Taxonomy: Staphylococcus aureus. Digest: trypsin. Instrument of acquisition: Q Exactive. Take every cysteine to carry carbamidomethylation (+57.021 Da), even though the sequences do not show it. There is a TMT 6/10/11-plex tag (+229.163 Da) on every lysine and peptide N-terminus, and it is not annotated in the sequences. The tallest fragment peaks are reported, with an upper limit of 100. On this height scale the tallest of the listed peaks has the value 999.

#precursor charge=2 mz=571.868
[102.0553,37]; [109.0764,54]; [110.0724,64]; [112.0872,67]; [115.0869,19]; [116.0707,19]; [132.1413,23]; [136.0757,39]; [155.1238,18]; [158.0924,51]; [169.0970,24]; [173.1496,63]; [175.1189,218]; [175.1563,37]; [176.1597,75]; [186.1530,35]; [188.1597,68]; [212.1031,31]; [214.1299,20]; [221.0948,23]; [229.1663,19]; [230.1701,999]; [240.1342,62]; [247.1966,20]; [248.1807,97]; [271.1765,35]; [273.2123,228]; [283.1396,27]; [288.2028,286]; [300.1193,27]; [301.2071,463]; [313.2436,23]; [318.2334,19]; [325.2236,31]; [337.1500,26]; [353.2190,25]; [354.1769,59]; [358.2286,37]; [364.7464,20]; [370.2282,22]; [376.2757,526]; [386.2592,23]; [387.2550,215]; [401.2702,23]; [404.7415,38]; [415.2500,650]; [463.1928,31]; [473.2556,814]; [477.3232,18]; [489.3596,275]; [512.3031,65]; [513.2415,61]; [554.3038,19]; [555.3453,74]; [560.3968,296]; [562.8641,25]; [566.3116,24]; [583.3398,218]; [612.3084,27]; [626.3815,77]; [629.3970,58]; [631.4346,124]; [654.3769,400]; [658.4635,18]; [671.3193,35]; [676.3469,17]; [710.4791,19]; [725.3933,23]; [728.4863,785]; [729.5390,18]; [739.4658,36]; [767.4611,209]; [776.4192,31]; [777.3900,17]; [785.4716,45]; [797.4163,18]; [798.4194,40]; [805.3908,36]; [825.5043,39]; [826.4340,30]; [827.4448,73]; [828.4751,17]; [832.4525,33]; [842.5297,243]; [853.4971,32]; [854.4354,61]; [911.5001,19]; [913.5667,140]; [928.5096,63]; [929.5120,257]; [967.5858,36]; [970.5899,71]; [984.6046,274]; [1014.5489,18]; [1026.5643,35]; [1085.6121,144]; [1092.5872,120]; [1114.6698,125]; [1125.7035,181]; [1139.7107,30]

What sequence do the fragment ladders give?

The precursor at m/z 571.868 with charge 2+ has a neutral mass of 1141.721 Da.

With water plus a proton (19.018) as the starting point, the y ladder from the C-terminus reads:
y1 376.2757: +357.2579 = K(+229.16)
y2 489.3596: +113.0839 = L/I
y3 560.3968: +71.0372 = A
y4 631.4346: +71.0378 = A
y5 728.4863: +97.0517 = P
y6 842.5297: +114.0434 = N
From: last y ion; to: whole peptide (MH+); difference: 300.20 = A with the terminal +229.16

Beginning at a proton (1.007), read the b ions from the N-terminus:
b1 301.2071: +300.1998 = A with the terminal +229.16
b2 415.2500: +114.0429 = N
b3 512.3031: +97.0531 = P
b4 583.3398: +71.0367 = A
b5 654.3769: +71.0371 = A
b6 767.4611: +113.0842 = L/I
Step from the final b ion to the whole peptide (MH+ - H2O): 357.26 = K(+229.16)

Match: ANPAAIK, calculated mass 1141.722 Da. These steps cannot tell L from I.

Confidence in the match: high, 99%
Fragment matches: int. PA 169.0970 | int. NP 212.1031 | whole tag 230.1701 | int. PAA 240.1342 | a1 273.2123 | int. NPA 283.1396 | b1 301.2071 | int. PAAI 353.2190 | int. NPAA 354.1769 | y5++ 364.7464 | y1 376.2757 | a2 387.2550 | b2 415.2500 | y2 489.3596 | b3 512.3031 | a4 555.3453 | y3 560.3968 | parent-H2O++ 562.8641 | b4-NH3 566.3116 | b4 583.3398 | a5 626.3815 | y4 631.4346 | b5 654.3769 | y5 728.4863 | a6 739.4658 | b6 767.4611 | y6-NH3 825.5043 | y6 842.5297